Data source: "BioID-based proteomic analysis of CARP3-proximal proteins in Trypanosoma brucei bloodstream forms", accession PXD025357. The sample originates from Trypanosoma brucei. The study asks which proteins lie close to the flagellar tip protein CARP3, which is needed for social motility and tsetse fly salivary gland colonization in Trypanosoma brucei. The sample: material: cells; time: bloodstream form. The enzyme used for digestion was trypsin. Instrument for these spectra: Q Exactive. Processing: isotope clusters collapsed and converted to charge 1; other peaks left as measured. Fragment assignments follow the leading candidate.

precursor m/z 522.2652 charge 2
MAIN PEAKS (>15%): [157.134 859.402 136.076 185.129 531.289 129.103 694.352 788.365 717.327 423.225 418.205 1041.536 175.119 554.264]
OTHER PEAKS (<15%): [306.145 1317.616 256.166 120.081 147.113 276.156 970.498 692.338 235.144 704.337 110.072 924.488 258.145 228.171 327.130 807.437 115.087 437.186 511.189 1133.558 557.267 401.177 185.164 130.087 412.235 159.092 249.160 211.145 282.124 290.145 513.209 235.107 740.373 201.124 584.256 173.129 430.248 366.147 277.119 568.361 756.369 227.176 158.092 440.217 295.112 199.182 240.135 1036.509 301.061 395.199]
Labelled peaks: 147.113: y1; 276.156: y2; 423.225: y3; 554.264: y4; 717.327: y5; 788.365: y6; 859.402: y7; 185.129: b2; 256.166: b3; 129.103: y1-H2O; 130.087: y1-NH3; 258.145: y2-H2O; 157.134: a2; 228.171: a3; 235.107: internal AY; 277.119: internal FE; 295.112: internal YM; 306.145: internal AAY; 366.147: internal AYM; 437.186: internal AAYM; 120.081: F immonium; 136.076: Y immonium
Top candidate: AIAAYMFEK
Assignment confidence: 99%
Chemical formula: C49H74N10O13S
Monoisotopic mass: 1042.5158 Da
Explained intensity: 64%
Cleavages seen: 7 of 8
Precursor neutral mass: 1042.516 Da
Stretches of unproven order: A1-I2